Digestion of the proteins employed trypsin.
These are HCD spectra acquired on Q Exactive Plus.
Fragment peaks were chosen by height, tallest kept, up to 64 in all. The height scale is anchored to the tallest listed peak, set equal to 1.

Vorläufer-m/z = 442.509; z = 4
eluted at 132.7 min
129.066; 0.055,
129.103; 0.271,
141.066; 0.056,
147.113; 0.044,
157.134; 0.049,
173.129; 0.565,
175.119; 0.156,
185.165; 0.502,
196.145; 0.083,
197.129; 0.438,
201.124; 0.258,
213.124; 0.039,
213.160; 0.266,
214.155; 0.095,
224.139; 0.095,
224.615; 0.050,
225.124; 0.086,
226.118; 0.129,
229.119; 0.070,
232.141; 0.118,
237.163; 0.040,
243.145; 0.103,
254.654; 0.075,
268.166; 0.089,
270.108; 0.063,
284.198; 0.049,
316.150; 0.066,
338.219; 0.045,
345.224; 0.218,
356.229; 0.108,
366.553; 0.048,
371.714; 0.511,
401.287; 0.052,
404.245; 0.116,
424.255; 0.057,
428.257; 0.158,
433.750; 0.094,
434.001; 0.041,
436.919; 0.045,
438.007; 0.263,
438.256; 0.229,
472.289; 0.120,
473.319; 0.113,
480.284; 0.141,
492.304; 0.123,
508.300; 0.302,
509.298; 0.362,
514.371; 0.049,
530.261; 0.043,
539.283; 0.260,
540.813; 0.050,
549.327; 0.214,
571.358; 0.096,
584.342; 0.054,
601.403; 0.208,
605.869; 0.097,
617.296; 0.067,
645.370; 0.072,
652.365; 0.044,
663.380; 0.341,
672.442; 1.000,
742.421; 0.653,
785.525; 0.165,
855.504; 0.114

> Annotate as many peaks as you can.
175.119 (y1 +R); 232.141 (y2 +G); 345.224 (y3 +L); 473.319 (y4 +K); 237.163 (y4++); 645.370 (y6 +GD); 742.421 (y7 +P); 371.714 (y7++); 855.504 (y8 +L); 428.257 (y8++); 492.304 (y9++ +K); 549.327 (y10++ +N); 366.553 (y10+++); 605.869 (y11++ +I); 404.245 (y11+++); 663.380 (y12++ +D); 480.284 (y13+++ +L); 509.298 (y14+++ +S); 540.813 (y10-NH3++); 224.139 (b2-H2O); 225.124 (b2-NH3); 424.255 (b4-H2O); 539.283 (b5-H2O); 652.365 (b6-H2O); 214.155 (a2); 438.007 (precursor-H2O++++); 438.256 (precursor-NH3++++); 173.129 (int(LS-CO)); 201.124 (int(LS)); 229.119 (int(LD)); 243.145 (int(NK)); 268.166 (int(LPG)); 270.108 (int(PGD)); 316.150 (int(SLD)); 356.229 (int(INK))

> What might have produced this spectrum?
QLSLDINKLPGDKLGR (0.99)
Looks chimeric with: VLASLIIR (2+, m/z 442.80): 213.160 (b2); 284.198 (b3); 401.287 (y3); 514.371 (y4); 601.403 (y5); 672.442 (y6); 785.525 (y7)